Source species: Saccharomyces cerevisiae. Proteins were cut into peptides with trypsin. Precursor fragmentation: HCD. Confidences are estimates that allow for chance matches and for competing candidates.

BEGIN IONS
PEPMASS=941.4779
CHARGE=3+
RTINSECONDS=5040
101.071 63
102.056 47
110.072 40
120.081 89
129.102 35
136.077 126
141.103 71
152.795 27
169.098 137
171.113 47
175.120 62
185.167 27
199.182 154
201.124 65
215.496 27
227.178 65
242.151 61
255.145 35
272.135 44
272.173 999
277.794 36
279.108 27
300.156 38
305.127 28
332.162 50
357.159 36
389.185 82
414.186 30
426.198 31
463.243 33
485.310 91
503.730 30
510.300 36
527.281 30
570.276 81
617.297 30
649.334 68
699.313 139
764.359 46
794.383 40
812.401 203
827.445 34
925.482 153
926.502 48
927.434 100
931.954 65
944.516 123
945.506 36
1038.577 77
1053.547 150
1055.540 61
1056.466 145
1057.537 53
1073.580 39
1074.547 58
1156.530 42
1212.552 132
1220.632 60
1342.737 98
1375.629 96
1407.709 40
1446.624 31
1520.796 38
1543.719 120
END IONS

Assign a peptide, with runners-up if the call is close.
LIPGMANVEILQPAYGVEYDYVDPR (prob. 0.99)

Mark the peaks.
  272.173 y2
  199.182 a2
  925.482 b9
  1056.466 y8
  169.098 internal PA
  1212.552 y10
  136.077 immonium Y
  1543.719 y13
  927.434 y7
  1375.629 y11
  389.185 internal PAYG
  570.276 internal PGMANV
  1038.577 b10
  141.103 internal PA-CO
  649.334 y5
  227.178 b2
  101.071 immonium Q
  175.120 y1
  242.151 internal LQ
  332.162 internal PAY
  102.056 immonium E
  764.359 y6
  357.159 internal PGMA
  255.145 y2-NH3
  617.297 internal PAYGVE

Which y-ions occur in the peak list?
y1, y2, y5, y6, y7, y8, y10, y11 and y13.

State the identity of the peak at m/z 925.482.
m/z 925.482 is assigned as b9, that is, the first 9 residues (LIPGMANVE), charge 1+.